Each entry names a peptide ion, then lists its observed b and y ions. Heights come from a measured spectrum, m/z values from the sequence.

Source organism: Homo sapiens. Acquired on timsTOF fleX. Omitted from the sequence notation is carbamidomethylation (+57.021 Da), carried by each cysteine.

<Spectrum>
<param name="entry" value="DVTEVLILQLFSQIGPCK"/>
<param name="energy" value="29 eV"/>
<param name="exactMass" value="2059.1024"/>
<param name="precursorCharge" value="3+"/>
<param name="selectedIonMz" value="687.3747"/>
<moz>316.150 461.218 544.261 789.392 883.513 936.461 1049.545</moz>
<y>11 61 47 100 11 75 30</y>
<assignment>"b3" "y4" "b5" "y7" "b8" "y8" "y9"</assignment>
</Spectrum>

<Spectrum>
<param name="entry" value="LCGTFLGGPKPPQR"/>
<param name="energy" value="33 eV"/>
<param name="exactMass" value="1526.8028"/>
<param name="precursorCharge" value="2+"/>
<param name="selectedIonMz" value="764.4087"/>
<moz>497.283 692.344 779.452 836.474 949.558 1254.695</moz>
<y>67 61 100 59 58 51</y>
<assignment>"y4" "b6" "y7" "y8" "y9" "y12"</assignment>
</Spectrum>

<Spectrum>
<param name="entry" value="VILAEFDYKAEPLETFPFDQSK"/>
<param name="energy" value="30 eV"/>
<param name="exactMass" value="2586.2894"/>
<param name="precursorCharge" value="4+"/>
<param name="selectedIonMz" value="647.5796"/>
<moz>361.179 362.203 434.714 477.230 485.237 526.324 624.299 640.332 673.392 688.858 721.352 745.401 809.922 860.446 868.420 951.482 957.960 969.468 982.506 1031.494 1096.015 1098.510 1131.534 1279.657</moz>
<y>37 31 47 18 31 51 23 62 36 33 100 14 44 34 36 30 30 17 7 57 20 27 35 22</y>
<assignment>"y6++" "y3" "y7++" "y4" "y8++" "b5" "y5" "b11++" "b6" "b12++" "y6" "b13++" "b14++" "b15++" "y7" "b8" "y16++" "y8" "b17++" "y17++" "y18++" "y9" "y19++" "b11"</assignment>
</Spectrum>

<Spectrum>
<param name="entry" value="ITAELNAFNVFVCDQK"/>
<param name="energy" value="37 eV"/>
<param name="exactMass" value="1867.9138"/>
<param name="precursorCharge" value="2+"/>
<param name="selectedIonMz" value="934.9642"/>
<moz>390.198 415.219 550.229 642.346 649.297 713.383 796.366 860.451 895.434 974.494 1009.477 1073.563 1156.546 1319.699 1341.626</moz>
<y>83 64 34 43 46 65 30 100 46 67 29 48 30 12 11</y>
<assignment>"y3" "b4" "y4" "b6" "y5" "b7" "y6" "b8" "y7" "b9" "y8" "b10" "y9" "b12" "y11"</assignment>
</Spectrum>

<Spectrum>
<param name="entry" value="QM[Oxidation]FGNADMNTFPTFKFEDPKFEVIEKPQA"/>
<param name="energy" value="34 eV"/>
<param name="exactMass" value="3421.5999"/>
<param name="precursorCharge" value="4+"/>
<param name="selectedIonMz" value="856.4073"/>
<moz>392.732 530.787 643.361 685.388 780.298 784.456 911.339 913.499 1060.567 1069.453 1075.562 1126.429 1273.498 1471.598</moz>
<y>10 70 100 37 42 32 48 56 27 88 66 59 37 11</y>
<assignment>"y7++" "y9++" "y11++" "y6" "b7" "y7" "b8" "y8" "y9" "b18++" "y18++" "b10" "b11" "b13"</assignment>
</Spectrum>

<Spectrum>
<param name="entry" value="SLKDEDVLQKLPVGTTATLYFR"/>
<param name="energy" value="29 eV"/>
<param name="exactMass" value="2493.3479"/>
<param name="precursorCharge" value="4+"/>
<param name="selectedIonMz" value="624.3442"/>
<moz>322.187 436.237 450.737 485.251 598.335 635.356 683.882 688.315 699.382 733.417 761.927 770.420 787.383 812.451 854.493 862.975 871.467 898.494 900.467 949.017 1028.526 1029.536</moz>
<y>43 28 32 36 44 25 17 36 100 27 41 14 74 45 14 32 9 21 20 23 8 13</y>
<assignment>"y2" "y7++" "b8++" "y3" "y4" "b11++" "b12++" "b6" "y5" "b13++" "b14++" "y6" "b7" "b15++" "y15++" "b16++" "y7" "b17++" "b8" "b18++" "b9" "y9"</assignment>
</Spectrum>